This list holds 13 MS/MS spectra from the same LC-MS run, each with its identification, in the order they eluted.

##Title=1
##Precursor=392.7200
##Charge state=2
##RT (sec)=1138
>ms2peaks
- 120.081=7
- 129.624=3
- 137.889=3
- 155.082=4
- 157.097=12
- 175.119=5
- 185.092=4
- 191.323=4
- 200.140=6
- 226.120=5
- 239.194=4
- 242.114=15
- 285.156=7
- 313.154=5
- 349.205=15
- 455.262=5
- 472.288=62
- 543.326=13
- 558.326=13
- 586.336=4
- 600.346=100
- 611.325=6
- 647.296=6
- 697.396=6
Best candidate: SPGAPSIR
Conf.: 0.99
Fragment matches: PG internal = 155.08; a2 = 157.10; y1 = 175.12; b2 = 185.09; PGA internal = 226.12; b3 = 242.11; a4 = 285.16; b4 = 313.15; y7²⁺ = 349.21; y4-NH3 = 455.26; y4 = 472.29; y5 = 543.33; y6 = 600.35; y7 = 697.40

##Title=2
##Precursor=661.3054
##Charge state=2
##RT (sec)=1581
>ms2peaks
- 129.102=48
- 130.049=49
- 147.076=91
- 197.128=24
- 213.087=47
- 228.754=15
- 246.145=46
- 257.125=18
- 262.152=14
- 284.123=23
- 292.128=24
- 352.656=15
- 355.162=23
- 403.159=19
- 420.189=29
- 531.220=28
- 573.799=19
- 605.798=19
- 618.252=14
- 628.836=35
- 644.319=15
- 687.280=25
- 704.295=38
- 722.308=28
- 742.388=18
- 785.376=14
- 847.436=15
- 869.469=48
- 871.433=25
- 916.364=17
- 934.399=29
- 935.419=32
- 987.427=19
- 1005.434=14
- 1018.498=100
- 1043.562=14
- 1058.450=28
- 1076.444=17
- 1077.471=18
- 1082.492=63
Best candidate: QQYQSSPDAAVQ
Conf.: 0.99
Fragment matches: y1-NH3 = 130.05; y1 = 147.08; PD internal = 213.09; y2 = 246.15; b2 = 257.13; PDA internal = 284.12; QY internal = 292.13; PDAA internal = 355.16; b3-NH3 = 403.16; b3 = 420.19; b4-NH3 = 531.22; b5-NH3 = 618.25; b6-H2O = 704.30; b6 = 722.31; b8-H2O = 916.36; b8 = 934.40; b9-H2O = 987.43; b9 = 1005.43; b10-H2O = 1058.45; b10 = 1076.44

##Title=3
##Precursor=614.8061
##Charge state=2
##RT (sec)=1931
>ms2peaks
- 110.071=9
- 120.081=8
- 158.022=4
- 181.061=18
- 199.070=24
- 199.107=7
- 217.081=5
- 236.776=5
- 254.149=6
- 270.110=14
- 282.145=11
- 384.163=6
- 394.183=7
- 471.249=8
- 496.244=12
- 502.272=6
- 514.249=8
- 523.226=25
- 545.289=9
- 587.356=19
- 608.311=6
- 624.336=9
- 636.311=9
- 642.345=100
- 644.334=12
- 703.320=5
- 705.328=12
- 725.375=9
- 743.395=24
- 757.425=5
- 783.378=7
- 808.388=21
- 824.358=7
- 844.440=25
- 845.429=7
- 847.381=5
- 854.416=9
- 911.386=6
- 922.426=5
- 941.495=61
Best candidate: (ac)-SSAPTTPPSVDK
Conf.: 0.99
Fragment matches: b2-H2O = 199.07; PT internal = 199.11; b2 = 217.08; b3-H2O = 270.11; PPS internal = 282.15; y9²⁺ = 471.25; y5 = 545.29; y6-H2O = 624.34; y6 = 642.35; y7-H2O = 725.38; y7 = 743.40; y8 = 844.44; y9 = 941.50

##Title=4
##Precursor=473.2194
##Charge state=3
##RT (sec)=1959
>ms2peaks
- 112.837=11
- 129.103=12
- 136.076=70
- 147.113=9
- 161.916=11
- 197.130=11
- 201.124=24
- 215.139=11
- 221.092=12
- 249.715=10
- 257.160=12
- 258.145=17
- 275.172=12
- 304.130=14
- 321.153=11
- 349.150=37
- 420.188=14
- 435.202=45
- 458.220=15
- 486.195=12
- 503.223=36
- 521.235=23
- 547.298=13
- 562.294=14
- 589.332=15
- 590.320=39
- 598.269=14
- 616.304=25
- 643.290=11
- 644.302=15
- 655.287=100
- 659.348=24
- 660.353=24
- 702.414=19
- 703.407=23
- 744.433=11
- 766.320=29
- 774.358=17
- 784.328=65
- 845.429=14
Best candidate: YGQATIEGYC(cam)QK
Conf.: 0.99
Fragment matches: y1-H2O = 129.10; immonium Y = 136.08; y1 = 147.11; TI-H2O internal = 197.13; TI internal = 215.14; b2 = 221.09; y2-H2O = 257.16; y2-NH3 = 258.15; y2 = 275.17; a3 = 321.15; b3 = 349.15; b4 = 420.19; y3 = 435.20; b5-H2O = 503.22; b5 = 521.24; y4 = 598.27; b6-H2O = 616.30; y5 = 655.29; y6-H2O = 766.32; y6 = 784.33

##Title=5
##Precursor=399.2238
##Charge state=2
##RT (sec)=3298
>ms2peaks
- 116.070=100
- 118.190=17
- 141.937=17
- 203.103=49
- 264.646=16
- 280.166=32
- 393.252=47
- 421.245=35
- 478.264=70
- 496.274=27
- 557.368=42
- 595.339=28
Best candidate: EPVLGVSP
Conf.: 0.90
Fragment matches: y1 = 116.07; y2 = 203.10; b4-H2O = 421.25; b5-H2O = 478.26; b5 = 496.27; b6 = 595.34

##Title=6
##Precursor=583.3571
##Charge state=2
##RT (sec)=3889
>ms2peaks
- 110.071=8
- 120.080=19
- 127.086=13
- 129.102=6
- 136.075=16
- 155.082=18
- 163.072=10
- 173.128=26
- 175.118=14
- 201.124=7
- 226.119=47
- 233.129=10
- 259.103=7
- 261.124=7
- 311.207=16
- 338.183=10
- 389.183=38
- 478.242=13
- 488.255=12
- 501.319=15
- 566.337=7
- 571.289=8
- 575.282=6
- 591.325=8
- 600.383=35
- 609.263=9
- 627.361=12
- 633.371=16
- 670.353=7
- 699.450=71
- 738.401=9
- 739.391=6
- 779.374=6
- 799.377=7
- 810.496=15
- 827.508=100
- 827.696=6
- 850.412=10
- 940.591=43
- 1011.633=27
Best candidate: GPALQVVNVLR
Conf.: 0.99
Fragment matches: a2 = 127.09; b2 = 155.08; y1 = 175.12; b3 = 226.12; y4 = 501.32; b6 = 566.34; y5 = 600.38; y6 = 699.45; y7 = 827.51; y8 = 940.59; y9 = 1011.63

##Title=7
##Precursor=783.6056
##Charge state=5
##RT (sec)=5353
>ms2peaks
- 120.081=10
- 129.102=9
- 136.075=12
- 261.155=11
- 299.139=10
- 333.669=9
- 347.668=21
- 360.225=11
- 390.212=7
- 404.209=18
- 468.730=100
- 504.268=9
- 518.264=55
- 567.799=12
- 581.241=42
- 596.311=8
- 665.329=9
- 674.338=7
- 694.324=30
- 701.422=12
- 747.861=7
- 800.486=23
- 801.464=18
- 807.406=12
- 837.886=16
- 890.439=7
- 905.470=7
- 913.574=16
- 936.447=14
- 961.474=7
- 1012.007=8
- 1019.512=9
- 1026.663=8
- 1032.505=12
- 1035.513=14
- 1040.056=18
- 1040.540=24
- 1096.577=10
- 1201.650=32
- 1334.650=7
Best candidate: DGRDHIIEVVGSSM(ox)PLIGDHQDEDKQLIVELVVNK
Conf.: 0.90
Fragment matches: y1-H2O = 129.10; y2 = 261.16; b6²⁺ = 347.67; y3 = 360.23; b7²⁺ = 404.21; b8²⁺ = 468.73; b9²⁺ = 518.26; b10²⁺ = 567.80; b5 = 581.24; b11²⁺ = 596.31; b13-H2O²⁺ = 674.34; b6 = 694.32; y6 = 701.42; b14-H2O²⁺ = 747.86; y7 = 800.49; b7 = 807.41; y8 = 913.57; b8 = 936.45; y9 = 1026.66; b9 = 1035.51; y18²⁺ = 1040.06; y19²⁺ = 1096.58; y21²⁺ = 1201.65

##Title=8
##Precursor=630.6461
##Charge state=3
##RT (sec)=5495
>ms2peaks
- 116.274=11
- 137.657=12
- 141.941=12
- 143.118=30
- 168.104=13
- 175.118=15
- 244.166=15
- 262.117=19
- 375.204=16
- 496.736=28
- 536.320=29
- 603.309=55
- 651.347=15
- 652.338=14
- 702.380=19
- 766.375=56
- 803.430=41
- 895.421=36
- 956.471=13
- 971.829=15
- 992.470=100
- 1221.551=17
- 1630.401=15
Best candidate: GLLGTLNDNPEDDFTLR
Conf.: 0.90
Fragment matches: a2 = 143.12; y1 = 175.12; y8²⁺ = 496.74; y4 = 536.32; y5 = 651.35; y6 = 766.38; y7 = 895.42; y8 = 992.47; y10 = 1221.55

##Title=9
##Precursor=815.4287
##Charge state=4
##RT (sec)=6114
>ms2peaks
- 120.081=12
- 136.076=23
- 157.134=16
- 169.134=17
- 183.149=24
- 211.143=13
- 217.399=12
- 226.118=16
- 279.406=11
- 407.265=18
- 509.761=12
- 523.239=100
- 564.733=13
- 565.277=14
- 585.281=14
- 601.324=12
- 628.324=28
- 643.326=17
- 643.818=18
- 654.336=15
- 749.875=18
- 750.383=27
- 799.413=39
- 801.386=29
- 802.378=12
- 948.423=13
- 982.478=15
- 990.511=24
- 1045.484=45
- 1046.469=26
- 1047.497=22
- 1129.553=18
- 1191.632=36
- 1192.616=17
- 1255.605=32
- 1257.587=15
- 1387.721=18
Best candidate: KYAHMVDVGQVGVNVPIPVPLPM(ox)FSFTGSR
Conf.: 0.90
Fragment matches: immonium F = 120.08; immonium Y = 136.08; PI-CO internal = 183.15; PI internal = 211.14; VPIP internal = 407.27; y9²⁺ = 523.24; b10²⁺ = 565.28; b12²⁺ = 643.33; b14²⁺ = 749.88; b14²⁺ iso1 = 750.38; b15²⁺ = 799.41; y7 = 801.39; y8 = 948.42; y9 = 1045.48; b10 = 1129.55; y11 = 1255.61

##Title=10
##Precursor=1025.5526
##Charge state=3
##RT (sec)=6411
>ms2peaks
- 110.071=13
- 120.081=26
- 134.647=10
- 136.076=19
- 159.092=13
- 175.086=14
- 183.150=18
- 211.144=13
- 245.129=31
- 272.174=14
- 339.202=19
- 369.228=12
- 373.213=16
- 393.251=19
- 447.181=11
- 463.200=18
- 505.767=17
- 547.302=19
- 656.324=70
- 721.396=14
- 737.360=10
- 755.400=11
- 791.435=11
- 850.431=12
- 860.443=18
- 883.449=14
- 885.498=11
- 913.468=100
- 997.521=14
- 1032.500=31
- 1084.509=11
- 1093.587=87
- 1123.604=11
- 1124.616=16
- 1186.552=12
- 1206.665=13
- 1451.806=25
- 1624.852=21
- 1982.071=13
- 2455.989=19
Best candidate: KGGQAVDSGIPLLSVSDPFIPLQVPDAPEK
Conf.: 0.90
Fragment matches: immonium F = 120.08; IP-CO internal = 183.15; IP internal = 211.14; PF internal = 245.13; PLQ internal = 339.20; y3 = 373.21; b11²⁺ = 505.77; y10²⁺ = 547.30; b7 = 656.32; y7 = 755.40; y8 = 883.45; b10 = 913.47; y10 = 1093.59; b12 = 1123.60; b12 iso1 = 1124.62; y11 = 1206.67; b17 = 1624.85; b20 = 1982.07

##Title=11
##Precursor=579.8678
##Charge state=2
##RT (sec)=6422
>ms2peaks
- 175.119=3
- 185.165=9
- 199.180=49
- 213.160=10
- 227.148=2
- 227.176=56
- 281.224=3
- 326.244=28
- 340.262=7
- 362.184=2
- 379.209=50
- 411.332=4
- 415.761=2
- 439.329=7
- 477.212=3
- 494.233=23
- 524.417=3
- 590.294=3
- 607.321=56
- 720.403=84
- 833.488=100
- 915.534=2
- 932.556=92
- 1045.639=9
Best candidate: LLVLLLDGFR
Conf.: 0.99
Fragment matches: y1 = 175.12; LV-CO internal = 185.17; a2 = 199.18; LV internal = 213.16; b2 = 227.18; b3 = 326.24; LLL internal = 340.26; y3-NH3 = 362.18; y3 = 379.21; a4 = 411.33; b4 = 439.33; y4-NH3 = 477.21; y4 = 494.23; y5-NH3 = 590.29; y5 = 607.32; y6 = 720.40; y7 = 833.49; y8-NH3 = 915.53; y8 = 932.56; y9 = 1045.64

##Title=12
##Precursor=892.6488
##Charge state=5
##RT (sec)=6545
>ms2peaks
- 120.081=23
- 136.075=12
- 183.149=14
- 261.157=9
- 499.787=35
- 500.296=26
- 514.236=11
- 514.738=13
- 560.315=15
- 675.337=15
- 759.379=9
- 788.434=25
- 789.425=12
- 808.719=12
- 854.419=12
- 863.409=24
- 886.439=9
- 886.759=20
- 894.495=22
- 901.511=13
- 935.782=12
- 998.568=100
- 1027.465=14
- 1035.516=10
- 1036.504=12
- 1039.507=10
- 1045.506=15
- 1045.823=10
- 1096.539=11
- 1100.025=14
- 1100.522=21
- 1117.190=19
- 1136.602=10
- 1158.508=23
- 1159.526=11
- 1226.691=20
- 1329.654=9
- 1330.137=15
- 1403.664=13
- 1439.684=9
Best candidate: ELSHHEFFMPGLVDTHIHAPQYAFAGSNVDLPLLDWLNK
Conf.: 0.90
Fragment matches: immonium F = 120.08; immonium Y = 136.08; y2 = 261.16; y8²⁺ = 499.79; b8²⁺ = 514.24; b8²⁺ iso1 = 514.74; y4 = 560.32; y5 = 675.34; y6 = 788.43; b21³⁺ = 808.72; b23³⁺ = 886.76; y7 = 901.51; b24³⁺ = 935.78; y8 = 998.57; b8 = 1027.47; b28³⁺ = 1045.51; b19²⁺ = 1100.03; b19²⁺ iso1 = 1100.52; b9 = 1158.51; y10 = 1226.69; b23²⁺ = 1329.65

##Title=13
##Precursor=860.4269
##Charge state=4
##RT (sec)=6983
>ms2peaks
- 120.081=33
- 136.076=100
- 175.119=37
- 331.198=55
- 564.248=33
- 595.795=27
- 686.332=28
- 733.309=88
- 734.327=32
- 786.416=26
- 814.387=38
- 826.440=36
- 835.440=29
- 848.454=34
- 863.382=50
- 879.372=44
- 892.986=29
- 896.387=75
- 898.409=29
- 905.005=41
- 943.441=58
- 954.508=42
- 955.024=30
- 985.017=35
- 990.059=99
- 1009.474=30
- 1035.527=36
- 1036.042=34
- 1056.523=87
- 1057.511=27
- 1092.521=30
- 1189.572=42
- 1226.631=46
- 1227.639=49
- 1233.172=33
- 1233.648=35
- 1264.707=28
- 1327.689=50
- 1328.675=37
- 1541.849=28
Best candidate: IM(ox)NTEQYIQTMTWLQTLTGLLEQM(ox)QVHR
Conf.: 0.90
Fragment matches: immonium Y = 136.08; y1 = 175.12; y5 = 686.33; b6 = 733.31; y6 = 814.39; y14-H2O²⁺ = 826.44; y14²⁺ = 835.44; y21³⁺ = 848.45; b7-NH3 = 879.37; b7 = 896.39; y7 = 943.44; y16²⁺ = 985.02; b8 = 1009.47; y17²⁺ = 1035.53; y8 = 1056.52; y10 = 1226.63; y10 iso1 = 1227.64; y11 = 1327.69

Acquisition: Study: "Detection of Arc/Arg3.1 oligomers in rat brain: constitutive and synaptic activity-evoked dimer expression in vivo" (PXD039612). Material from Rattus norvegicus was analysed. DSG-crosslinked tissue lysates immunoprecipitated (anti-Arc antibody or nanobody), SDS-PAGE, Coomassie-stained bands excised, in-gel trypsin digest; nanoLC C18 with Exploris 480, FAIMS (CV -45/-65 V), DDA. The protease here was trypsin. These are HCD spectra acquired on Orbitrap Exploris 480.